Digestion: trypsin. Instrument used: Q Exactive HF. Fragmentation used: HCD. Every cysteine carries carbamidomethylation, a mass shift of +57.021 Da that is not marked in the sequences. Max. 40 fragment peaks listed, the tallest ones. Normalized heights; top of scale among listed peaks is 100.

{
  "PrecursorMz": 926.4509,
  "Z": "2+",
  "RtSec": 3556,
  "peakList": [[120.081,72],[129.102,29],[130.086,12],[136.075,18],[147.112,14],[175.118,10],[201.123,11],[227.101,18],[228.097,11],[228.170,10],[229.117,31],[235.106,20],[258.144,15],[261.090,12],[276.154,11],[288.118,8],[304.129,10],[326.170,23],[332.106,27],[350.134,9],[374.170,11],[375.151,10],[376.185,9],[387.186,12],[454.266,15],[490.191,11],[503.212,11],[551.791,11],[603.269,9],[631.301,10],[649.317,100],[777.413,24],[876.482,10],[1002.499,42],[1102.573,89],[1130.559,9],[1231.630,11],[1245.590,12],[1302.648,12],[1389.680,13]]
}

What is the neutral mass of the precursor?
Neutral mass: 1850.887 Da; formula: (m/z − 1.00728) × 2.

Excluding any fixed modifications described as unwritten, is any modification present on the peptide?
No reportable modification.

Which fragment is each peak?
147.112 [y1], 276.154 [y2], 649.317 [y5], 777.413 [y6], 876.482 [y7], 1102.573 [y9], 551.791 [y9++], 1302.648 [y11], 1389.680 [y12], 229.117 [b2], 376.185 [b3], 129.102 [y1-H2O], 130.086 [y1-NH3], 258.144 [y2-H2O], 387.186 [y3-H2O], 631.301 [y5-H2O], 603.269 [b6-H2O], 201.123 [a2], 227.101 [internal-EP], 228.170 [internal-VK], 235.106 [internal-FS], 288.118 [internal-SAE], 326.170 [internal-PEV], 350.134 [internal-DFS], 374.170 [internal-PFE], 375.151 [internal-SSAE], 454.266 [internal-PEVK], 503.212 [internal-PFEE], 120.081 [F immonium]

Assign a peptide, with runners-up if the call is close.
LDFSSAEPEVKPFEEK
Estimated confidence: 99%
Competing matches: -

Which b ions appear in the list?
b2 and b3.